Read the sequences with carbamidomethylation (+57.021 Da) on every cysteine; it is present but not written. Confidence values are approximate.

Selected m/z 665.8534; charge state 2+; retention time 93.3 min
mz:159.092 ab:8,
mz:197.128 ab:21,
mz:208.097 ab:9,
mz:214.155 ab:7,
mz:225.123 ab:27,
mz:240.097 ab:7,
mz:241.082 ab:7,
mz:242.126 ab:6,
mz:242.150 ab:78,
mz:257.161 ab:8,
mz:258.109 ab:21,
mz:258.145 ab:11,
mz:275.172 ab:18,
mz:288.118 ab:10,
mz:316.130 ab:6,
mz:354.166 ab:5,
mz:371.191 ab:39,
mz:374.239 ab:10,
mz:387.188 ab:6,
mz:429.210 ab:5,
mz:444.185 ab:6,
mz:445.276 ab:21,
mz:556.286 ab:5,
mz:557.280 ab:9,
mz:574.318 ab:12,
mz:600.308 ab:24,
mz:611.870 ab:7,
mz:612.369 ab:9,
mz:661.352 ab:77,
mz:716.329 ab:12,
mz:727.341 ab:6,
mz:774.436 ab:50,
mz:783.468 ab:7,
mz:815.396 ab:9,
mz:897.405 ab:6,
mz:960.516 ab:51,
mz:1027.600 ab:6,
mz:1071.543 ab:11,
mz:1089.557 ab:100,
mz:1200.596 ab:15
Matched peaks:
275.17  y2 +QK
374.24  y3 +V
445.28  y4 +A
574.32  y5 +E
661.35  y6 +S
774.44  y7 +I
960.52  y8 +W
1089.56  y9 +E
242.15  b2 +IQ
371.19  b3 +E
257.16  y2-18
258.15  y2-17
1071.54  y9-18
1200.60  y10-17
600.31  y10-18(2+)
225.12  b2-17
354.17  b3-17
214.16  a2
240.10  internal QE-18
258.11  internal QE
288.12  internal SEA
316.13  internal EW
387.19  internal SEAV
429.21  internal EWI
444.19  internal QEW
159.09  immonium W
Leading candidate: IQEWISEAVQK
Match confidence: 0.99
Monoisotopic mass: 1329.6929 Da
Backbone bonds with an ion: 8 of 10
Source protein: Aldehyde dehydrogenase (aldH1, O66573)
Position in protein: 332-342
Neutral mass: 1329.692 Da

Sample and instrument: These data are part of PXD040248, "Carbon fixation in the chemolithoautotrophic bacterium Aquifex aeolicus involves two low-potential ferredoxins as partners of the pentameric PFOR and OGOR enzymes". The sample originates from Aquifex aeolicus. Recorded for this sample: strain: VF5; material: cells; medium: SME mineral medium with H2/CO2 and thiosulfate; time: late exponential phase; extract: soluble fraction. Digestion of the proteins employed trypsin. How were the spectra acquired? On Q Exactive, using HCD.